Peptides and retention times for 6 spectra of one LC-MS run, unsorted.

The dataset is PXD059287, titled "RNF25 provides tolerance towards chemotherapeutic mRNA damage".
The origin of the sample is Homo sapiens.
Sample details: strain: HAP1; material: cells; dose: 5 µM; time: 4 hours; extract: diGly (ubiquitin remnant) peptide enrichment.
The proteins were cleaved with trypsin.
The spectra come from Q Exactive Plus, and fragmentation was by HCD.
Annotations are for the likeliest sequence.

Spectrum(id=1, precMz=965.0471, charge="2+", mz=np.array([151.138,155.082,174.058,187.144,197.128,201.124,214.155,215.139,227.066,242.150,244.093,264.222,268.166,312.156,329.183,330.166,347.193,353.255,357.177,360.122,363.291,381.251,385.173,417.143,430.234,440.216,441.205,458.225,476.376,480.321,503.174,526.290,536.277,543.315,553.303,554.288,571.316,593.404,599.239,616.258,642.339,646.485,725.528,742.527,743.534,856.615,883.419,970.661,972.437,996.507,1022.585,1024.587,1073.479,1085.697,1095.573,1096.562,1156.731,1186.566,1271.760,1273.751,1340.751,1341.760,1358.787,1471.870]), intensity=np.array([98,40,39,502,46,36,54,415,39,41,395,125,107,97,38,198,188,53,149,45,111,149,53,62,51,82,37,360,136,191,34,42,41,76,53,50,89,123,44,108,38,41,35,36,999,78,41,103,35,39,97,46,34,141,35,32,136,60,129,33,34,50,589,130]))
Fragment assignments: 151.138 y1 | 264.222 y2 | 363.291 y3 | 476.376 y4 | 646.485 y6 | 743.534 y7 | 856.615 y8 | 970.661 y9 | 1085.697 y10 | 1156.731 y11 | 1271.760 y12 | 1358.787 y13 | 1471.870 y14 | 215.139 b2 | 330.166 b3 | 458.225 b4 | 571.316 b5 | 1073.479 b10 | 1186.566 b11 | 1341.760 y13-NH3 | 197.128 b2-H2O | 312.156 b3-H2O | 440.216 b4-H2O | 441.205 b4-NH3 | 553.303 b5-H2O | 554.288 b5-NH3 | 187.144 a2 | 430.234 a4 | 543.315 a5 | 155.082 int(PG) | 201.124 int(IS) | 214.155 int(QI-CO) | 242.150 int(QI) | 244.093 int(DQ) | 268.166 int(IPG) | 329.183 int(QIS) | 357.177 int(LDQ) | 381.251 int(IPGL) | 480.321 int(PGLLV) | 593.404 int(PGLLVL)
Candidate: TLDQISDADNIPGLLVLK(+4) (99%)
RT (min): 77.6

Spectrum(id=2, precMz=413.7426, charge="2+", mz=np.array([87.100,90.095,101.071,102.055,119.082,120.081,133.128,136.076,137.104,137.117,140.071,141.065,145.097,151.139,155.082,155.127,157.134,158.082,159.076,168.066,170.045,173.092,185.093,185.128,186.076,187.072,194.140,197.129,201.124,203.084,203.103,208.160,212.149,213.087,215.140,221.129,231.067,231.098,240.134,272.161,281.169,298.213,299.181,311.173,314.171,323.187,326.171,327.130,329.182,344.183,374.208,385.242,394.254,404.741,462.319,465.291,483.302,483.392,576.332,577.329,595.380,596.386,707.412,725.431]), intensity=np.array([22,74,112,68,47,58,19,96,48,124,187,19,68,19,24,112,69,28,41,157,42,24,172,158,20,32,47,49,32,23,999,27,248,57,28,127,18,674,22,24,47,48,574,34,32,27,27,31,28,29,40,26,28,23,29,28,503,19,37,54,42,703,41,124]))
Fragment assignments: 155.127 y1 | 212.149 y2 | 299.181 y3 | 483.302 y5 | 596.386 y6 | 725.431 y7 | 231.098 b2 | 344.183 b3 | 137.117 y1-H2O | 194.140 y2-H2O | 281.169 y3-H2O | 394.254 y4-H2O | 465.291 y5-H2O | 707.412 y7-H2O | 213.087 b2-H2O | 326.171 b3-H2O | 203.103 a2 | 404.741 precursor-H2O²⁺ | 157.134 int(IA-CO) | 185.128 int(IA) | 201.124 int(LS) | 272.161 int(ALS) | 298.213 int(IAL) | 314.171 int(EIA) | 329.182 int(ALSG) | 102.055 imm E
Candidate: TEIALSGK(+8) (99%)
RT (min): 29.5

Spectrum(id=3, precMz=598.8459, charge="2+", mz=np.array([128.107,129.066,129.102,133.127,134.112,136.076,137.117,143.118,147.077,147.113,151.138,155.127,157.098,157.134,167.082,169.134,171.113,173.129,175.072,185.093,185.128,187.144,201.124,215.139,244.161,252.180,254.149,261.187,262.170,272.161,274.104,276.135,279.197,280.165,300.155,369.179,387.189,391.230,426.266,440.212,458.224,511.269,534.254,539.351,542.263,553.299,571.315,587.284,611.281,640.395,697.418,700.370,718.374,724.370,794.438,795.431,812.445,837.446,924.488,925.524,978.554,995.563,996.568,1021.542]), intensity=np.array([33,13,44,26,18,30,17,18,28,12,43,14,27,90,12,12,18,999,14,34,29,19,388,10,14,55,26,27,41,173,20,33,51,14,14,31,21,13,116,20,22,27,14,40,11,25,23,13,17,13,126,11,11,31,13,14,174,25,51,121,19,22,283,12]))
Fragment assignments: 151.138 y1 | 279.197 y2 | 426.266 y3 | 539.351 y4 | 640.395 y5 | 697.418 y6 | 812.445 y7 | 925.524 y8 | 996.568 y9 | 201.124 b2 | 272.161 b3 | 133.127 y1-H2O | 134.112 y1-NH3 | 261.187 y2-H2O | 262.170 y2-NH3 | 794.438 y7-H2O | 978.554 y9-H2O | 254.149 b3-H2O | 173.129 a2 | 143.118 int(VA-CO) | 157.134 int(AL-CO) | 171.113 int(VA) | 185.128 int(AL) | 187.144 int(TL-CO) | 215.139 int(TL) | 274.104 int(DGT) | 276.135 int(FQ) | 300.155 int(ALD) | 387.189 int(LDGT)
Candidate: TVALDGTLFQK(+4) (99%)
RT (min): 55.9

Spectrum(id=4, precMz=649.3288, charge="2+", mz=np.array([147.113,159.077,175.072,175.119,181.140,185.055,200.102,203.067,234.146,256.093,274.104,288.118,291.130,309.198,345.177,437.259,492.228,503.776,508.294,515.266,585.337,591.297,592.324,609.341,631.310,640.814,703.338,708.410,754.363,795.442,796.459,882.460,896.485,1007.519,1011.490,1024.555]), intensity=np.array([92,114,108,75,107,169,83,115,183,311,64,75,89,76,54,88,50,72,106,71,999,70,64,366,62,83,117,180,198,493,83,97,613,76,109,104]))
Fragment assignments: 181.140 y1 | 309.198 y2 | 508.294 y4 | 609.341 y5 | 708.410 y6 | 795.442 y7 | 896.485 y8 | 1024.555 y9 | 203.067 b2 | 274.104 b3 | 1007.519 y9-NH3 | 503.776 y9-H2O²⁺ | 185.055 b2-H2O | 256.093 b3-H2O | 175.072 a2 | 640.814 precursor-NH3²⁺ | 159.077 int(SA) | 200.102 int(AQ)
Candidate: DSAQTSVTQAQR(+6) (99%)
RT (min): 20.3

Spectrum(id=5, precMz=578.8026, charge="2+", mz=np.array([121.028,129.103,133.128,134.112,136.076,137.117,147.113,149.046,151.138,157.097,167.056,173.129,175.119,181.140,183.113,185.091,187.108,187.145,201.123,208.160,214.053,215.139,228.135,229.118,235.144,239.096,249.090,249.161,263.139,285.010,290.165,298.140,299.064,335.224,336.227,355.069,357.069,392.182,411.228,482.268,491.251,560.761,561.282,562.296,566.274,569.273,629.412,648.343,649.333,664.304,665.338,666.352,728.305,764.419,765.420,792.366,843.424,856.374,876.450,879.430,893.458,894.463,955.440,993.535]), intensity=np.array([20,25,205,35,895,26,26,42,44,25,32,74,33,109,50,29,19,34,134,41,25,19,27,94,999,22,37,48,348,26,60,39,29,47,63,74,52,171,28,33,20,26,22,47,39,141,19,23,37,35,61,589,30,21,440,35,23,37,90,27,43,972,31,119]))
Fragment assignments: 181.140 y1 | 411.228 y3 | 482.268 y4 | 290.165 y5²⁺ | 666.352 y6 | 765.420 y7 | 894.463 y8 | 993.535 y9 | 263.139 b2 | 392.182 b3 | 491.251 b4 | 562.296 y5-NH3 | 648.343 y6-H2O | 876.450 y8-H2O | 235.144 a2 | 157.097 int(SP-CO) | 185.091 int(SP) | 187.108 int(VS) | 201.123 int(VE-CO) | 229.118 int(VE) | 136.076 imm Y
Candidate: YVEVSPATER(+6) (99%)
RT (min): 30.7

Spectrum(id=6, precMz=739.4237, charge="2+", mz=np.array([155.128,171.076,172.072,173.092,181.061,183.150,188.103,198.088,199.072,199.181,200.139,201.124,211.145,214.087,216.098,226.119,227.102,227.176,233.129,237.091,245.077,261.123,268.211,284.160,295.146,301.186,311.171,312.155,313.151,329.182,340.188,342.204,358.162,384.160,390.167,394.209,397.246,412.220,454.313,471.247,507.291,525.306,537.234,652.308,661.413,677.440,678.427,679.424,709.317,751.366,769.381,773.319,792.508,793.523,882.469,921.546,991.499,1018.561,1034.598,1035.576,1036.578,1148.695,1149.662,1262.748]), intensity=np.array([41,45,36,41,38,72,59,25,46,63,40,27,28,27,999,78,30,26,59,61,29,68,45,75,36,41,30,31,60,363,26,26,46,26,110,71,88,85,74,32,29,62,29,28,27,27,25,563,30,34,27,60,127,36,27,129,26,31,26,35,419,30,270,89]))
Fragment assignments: 155.128 y1 | 268.211 y2 | 454.313 y4 | 679.424 y6 | 792.508 y7 | 921.546 y8 | 1036.578 y9 | 1149.662 y10 | 1262.748 y11 | 216.098 b2 | 329.182 b3 | 661.413 y6-H2O | 1018.561 y9-H2O | 198.088 b2-H2O | 199.072 b2-NH3 | 311.171 b3-H2O | 312.155 b3-NH3 | 188.103 a2 | 301.186 a3 | 183.150 int(LP-CO) | 199.181 int(LL-CO) | 211.145 int(LP) | 226.119 int(PQ) | 227.176 int(LL) | 245.077 int(DE) | 313.151 int(PQS) | 340.188 int(ELP) | 342.204 int(LLD) | 358.162 int(LDE) | 412.220 int(PQSV) | 471.247 int(LLDE) | 525.306 int(PQSVL)
Candidate: TNLLDELPQSVLK(+8) (99%)
RT (min): 72.4